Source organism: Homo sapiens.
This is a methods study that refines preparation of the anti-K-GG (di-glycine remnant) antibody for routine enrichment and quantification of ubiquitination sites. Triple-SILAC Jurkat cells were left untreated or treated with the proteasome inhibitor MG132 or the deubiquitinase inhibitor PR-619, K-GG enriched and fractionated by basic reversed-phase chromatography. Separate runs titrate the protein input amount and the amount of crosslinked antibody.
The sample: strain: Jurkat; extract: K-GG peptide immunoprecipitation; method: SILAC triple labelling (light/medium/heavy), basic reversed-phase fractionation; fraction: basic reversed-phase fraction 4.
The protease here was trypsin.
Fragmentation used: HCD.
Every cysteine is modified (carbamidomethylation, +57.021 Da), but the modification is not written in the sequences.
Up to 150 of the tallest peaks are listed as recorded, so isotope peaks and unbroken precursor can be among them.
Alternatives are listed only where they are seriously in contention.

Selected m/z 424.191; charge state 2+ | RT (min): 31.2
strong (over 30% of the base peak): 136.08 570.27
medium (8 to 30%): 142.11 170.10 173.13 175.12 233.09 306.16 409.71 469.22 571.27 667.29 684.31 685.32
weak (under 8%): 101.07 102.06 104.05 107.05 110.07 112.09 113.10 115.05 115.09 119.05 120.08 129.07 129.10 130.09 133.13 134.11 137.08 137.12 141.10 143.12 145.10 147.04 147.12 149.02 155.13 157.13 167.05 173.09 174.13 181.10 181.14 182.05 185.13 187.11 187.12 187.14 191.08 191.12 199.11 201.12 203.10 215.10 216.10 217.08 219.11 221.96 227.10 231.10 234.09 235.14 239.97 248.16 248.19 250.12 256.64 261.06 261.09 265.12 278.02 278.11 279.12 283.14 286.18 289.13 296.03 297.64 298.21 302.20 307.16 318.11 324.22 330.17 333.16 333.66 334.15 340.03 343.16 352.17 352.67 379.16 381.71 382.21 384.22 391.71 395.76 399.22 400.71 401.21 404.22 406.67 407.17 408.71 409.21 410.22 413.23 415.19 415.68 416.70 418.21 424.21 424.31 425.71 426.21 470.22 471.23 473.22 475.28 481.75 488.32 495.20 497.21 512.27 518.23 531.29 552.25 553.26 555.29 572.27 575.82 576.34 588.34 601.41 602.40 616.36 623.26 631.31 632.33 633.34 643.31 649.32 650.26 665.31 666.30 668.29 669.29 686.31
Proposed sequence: YNTYMR (confident)
PTMs: none | Molecular formula: C37H54N10O11S | Calculated mass: 846.3694 Da | Taxon: Homo sapiens | Measured neutral mass: 846.367 Da | Order not fixed by the main ion series: none
Peak identities: Imm-Y (136.08), y4 (570.27), y5 (684.31), y5-NH3 (667.29), y4 iso1 (571.27), y5 iso1 (685.32), y3 (469.22), y2 (306.16), y1 (175.12), y5-H2O (666.30), Imm-Y iso1 (137.08), b2 (278.11), y5-NH3 iso1 (668.29), b2-NH3 (261.09), Imm-M (104.05), y3 iso1 (470.22), y2-NH3 (289.13), y5-H2O²⁺ (333.66), a2 (250.12), y5-NH3 iso2 (669.29), prec-H2O²⁺ (415.19), b3 (379.16), internal-TY (265.12), prec-NH3²⁺ (415.68), y2 iso1 (307.16), y3 iso2 (471.23), y5-H2O²⁺ iso1 (334.15), b2 iso1 (279.12), internal-NT (216.10), Imm-R-NH3 (112.09)